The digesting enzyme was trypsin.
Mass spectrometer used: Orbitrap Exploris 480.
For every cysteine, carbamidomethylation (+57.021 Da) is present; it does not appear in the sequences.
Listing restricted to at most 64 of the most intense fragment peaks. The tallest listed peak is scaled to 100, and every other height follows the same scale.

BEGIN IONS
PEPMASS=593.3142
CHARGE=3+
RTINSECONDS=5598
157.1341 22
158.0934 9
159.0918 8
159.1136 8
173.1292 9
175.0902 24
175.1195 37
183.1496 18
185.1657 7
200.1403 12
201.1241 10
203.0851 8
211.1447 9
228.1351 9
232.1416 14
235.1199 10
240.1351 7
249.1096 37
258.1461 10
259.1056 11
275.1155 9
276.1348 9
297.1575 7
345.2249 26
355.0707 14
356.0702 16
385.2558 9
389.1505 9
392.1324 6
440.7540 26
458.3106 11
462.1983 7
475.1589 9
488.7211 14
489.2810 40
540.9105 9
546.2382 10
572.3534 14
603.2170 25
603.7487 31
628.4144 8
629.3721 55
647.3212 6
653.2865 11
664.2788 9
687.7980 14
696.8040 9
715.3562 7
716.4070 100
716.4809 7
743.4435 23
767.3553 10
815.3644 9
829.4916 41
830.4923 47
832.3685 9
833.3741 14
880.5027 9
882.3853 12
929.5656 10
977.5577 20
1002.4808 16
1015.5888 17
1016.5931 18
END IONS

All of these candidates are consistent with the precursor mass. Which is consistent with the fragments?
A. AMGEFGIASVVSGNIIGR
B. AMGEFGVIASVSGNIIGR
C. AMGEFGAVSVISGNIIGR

C

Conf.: 99%
Annotated peaks:
mz,ion
175.1195,y1
232.1416,y2
345.2249,y3
458.3106,y4
572.3534,y5
629.3721,y6
716.4070,y7
829.4916,y8
1015.5888,y10
203.0851,b2
389.1505,b4
664.2788,b7
158.0934,y1-17
832.3685,b9-18
175.0902,a2
228.1351,int(GAV)
240.1351,int(AVS-18)
258.1461,int(AVS)
259.1056,int(SGN)
276.1348,int(FGA)
1016.5931,y10 13C